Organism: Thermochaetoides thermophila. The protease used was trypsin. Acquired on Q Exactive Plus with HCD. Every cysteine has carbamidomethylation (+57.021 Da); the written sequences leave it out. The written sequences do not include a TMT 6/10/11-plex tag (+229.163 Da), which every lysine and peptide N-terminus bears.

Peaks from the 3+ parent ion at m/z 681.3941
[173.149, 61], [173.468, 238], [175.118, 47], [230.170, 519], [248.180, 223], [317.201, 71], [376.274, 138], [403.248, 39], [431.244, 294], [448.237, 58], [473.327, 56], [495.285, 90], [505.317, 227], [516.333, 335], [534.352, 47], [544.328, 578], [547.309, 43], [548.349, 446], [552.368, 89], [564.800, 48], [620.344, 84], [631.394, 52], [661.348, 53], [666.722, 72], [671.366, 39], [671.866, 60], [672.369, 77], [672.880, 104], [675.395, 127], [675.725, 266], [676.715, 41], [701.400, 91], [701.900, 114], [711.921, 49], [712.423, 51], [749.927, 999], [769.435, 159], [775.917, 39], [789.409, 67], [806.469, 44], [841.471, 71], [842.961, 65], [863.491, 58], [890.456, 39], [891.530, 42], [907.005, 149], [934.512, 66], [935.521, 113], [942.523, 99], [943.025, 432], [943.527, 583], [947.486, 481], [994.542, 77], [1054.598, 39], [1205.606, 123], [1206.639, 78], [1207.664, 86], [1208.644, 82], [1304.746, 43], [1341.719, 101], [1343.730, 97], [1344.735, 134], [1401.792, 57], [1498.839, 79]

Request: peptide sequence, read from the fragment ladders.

The precursor is at m/z 681.3941, its charge is 3+, and its neutral mass is 2041.160 Da.

y ions: C-terminus first, starting mass water plus a proton (19.018):
y1 376.274: +357.256 = K(+229.16)
y2 505.317: +129.043 = E
y3 620.344: +115.027 = D
y(n) 947.486: +327.142 = an unassigned stretch
y(n) 1304.746: +357.260 = K(+229.16)
y(n) 1401.792: +97.046 = P
y(n) 1498.839: +97.047 = P
Subtracting the last y ion from MH+: 543.33 = an unassigned stretch

In the b series, reading runs from the N-terminus and begins at a proton (1.007):
b1 317.201: +316.194 = S with the terminal +229.16
b2 431.244: +114.043 = N
b3 544.328: +113.084 = L/I

Sequence with mass gaps: SNLPPK<gap 327.142>DEK. L is written for L/I.

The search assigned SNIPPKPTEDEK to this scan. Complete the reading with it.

327.142: PTE, 327.143 by calculation
Whole peptide: calculated 2041.166 Da, measured 2041.160.

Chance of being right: 99%
Marked peaks: {"y1": 376.274, "y2": 505.317, "y3": 620.344, "y6": 947.486, "y7": 1304.746, "y8": 1401.792, "y8^2": 701.400, "y9": 1498.839, "y9^2": 749.927, "y10^2": 806.469, "y11^2": 863.491, "b1": 317.201, "b2": 431.244, "b3": 544.328, "b6^2": 548.349, "b9^2": 711.921, "b10^2": 769.435, "a2": 403.248, "a3": 516.333, "prec-18^3": 675.395, "prec-17^3": 675.725, "int PPK": 552.368, "tag ion": 230.170, "y8^2 isotope": 701.900, "b9^2 isotope": 712.423}